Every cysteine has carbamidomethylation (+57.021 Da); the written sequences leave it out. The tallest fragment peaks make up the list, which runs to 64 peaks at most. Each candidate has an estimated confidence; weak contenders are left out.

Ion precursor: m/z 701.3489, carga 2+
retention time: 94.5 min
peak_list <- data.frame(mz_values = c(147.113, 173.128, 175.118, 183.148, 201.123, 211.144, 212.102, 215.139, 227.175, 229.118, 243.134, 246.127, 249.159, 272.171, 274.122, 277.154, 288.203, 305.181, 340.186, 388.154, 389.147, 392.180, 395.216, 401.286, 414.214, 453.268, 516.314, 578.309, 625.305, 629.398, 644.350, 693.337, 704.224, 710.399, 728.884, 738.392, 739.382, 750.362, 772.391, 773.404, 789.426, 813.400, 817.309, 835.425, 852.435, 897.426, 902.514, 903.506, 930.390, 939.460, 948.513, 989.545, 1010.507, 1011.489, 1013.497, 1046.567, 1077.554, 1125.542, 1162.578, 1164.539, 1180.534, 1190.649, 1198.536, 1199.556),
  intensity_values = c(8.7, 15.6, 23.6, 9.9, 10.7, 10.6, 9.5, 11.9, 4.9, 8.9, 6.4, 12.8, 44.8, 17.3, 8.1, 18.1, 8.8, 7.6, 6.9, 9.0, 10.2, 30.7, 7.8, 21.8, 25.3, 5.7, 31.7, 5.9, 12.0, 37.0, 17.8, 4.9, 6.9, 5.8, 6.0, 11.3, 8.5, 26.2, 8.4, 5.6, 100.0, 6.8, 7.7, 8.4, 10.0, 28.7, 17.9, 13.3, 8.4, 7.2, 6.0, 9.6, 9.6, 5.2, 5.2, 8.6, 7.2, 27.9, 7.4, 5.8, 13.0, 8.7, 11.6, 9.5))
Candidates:
1. YLDLFGDSSVTGK 99%
PTMs: none
Elemental formula: C63H96N14O22
Calculated monoisotopic mass: 1400.6824 Da
Precursor mass error: +0.6 ppm
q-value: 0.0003
Taxon: Cricetulus griseus
Neutral mass: 1400.683 Da
Labelled peaks:
y1 147.11
y3 305.18
y6 578.31
y7 693.34
y8 750.36
y9 897.43
y10 1010.51
y11 1125.54
b2 277.15
b3 392.18
b11-H2O 1180.53
a2 249.16

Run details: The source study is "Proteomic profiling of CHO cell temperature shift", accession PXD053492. Sample from Cricetulus griseus. The sample: strain: CHO-K1 (monoclonal antibody producing); material: cells; medium: SFM-II; treatment: temperature shift to 31 °C. Proteolysis: trypsin. MS/MS on Orbitrap Eclipse, fragmentation by HCD.